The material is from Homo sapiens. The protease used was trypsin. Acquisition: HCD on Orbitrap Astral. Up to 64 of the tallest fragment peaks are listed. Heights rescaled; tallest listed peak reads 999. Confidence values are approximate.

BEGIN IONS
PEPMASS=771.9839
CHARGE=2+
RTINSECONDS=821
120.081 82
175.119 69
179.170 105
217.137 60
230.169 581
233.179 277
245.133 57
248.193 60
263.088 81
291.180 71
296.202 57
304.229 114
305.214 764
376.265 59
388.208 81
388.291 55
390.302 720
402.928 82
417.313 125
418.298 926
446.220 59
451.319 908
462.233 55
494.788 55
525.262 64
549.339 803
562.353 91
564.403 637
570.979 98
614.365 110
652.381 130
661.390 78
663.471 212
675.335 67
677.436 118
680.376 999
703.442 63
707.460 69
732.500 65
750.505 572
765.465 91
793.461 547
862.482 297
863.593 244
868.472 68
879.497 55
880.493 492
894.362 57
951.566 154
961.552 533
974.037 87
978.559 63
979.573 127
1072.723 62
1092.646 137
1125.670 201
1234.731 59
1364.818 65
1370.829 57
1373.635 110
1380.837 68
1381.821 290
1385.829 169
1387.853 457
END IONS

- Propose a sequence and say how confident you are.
  (tmtpro)-IMMLSVLK(tmtpro)
Confidence: firm

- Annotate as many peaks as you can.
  {"217.137": "internal ML-CO", "245.133": "internal ML", "263.088": "internal MM", "305.214": "tag ion", "390.302": "a1", "418.298": "b1", "451.319": "y1", "549.339": "b2", "564.403": "y2", "652.381": "a3", "663.471": "y3", "680.376": "b3", "732.500": "y4-H2O", "750.505": "y4", "765.465": "a4", "793.461": "b4", "862.482": "b5-H2O", "863.593": "y5", "880.493": "b5", "961.552": "b6-H2O", "1092.646": "b7", "1125.670": "y7"}

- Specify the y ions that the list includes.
  y1, y2, y3, y4, y5 and y7.

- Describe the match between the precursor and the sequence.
  Calculated m/z: 771.9840; error: -0.1 ppm.

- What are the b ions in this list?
  b1, b2, b3, b4, b5 and b7.